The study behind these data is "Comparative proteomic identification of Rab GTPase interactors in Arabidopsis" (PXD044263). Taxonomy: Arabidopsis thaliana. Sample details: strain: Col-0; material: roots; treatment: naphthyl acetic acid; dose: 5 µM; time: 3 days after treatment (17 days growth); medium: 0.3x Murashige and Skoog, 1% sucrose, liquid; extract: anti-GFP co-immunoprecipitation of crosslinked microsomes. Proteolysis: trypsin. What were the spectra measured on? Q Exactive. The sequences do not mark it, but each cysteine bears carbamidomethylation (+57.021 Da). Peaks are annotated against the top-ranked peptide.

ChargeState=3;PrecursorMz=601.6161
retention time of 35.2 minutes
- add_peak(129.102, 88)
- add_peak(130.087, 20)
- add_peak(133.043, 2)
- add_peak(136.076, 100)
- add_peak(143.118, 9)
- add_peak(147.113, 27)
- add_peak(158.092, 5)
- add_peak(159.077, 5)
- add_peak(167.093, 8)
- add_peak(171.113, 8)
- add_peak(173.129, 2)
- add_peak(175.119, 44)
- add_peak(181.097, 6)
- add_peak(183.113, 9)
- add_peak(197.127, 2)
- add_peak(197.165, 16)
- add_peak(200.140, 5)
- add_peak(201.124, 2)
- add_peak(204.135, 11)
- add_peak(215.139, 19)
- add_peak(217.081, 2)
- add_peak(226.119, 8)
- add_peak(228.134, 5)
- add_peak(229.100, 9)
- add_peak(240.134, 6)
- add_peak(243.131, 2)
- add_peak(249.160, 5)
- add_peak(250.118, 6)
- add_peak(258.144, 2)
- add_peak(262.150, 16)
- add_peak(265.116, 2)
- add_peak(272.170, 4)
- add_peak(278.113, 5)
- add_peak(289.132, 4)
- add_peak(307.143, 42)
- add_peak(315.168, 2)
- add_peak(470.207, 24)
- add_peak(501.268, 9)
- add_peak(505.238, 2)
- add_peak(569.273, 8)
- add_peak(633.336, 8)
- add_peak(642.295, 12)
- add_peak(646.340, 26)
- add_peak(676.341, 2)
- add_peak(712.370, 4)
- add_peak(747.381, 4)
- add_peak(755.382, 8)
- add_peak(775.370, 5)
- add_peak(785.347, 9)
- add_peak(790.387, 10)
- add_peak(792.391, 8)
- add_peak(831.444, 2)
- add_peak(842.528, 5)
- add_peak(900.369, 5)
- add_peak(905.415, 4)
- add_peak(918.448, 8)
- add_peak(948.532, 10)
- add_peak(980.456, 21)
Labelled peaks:
147.113  y1+
307.143  y2+
470.207  y3+
569.273  y4+
785.347  y6+
900.369  y7+
228.134  b2+
646.340  b5+
775.370  b6+
129.102  y1-H2O+
130.087  y1-NH3+
289.132  y2-H2O+
200.140  a2+
747.381  a6+
133.043  imm C(cam)
136.076  imm Y
Top hit: LNFRDEKDSEVYCK
Est. probability: 0.99
Chemical formula: C77H119N21O27S
Error: -2.2 ppm
Bonds covered: 9 of 13
Probably co-isolated: GLLYLHQDSR (2+, m/z 601.32): b2+ 171.113, y1+ 175.119, y2+ 262.150, y4+ 505.238, y5+ 642.295, y6+ 755.382, y7+ 918.448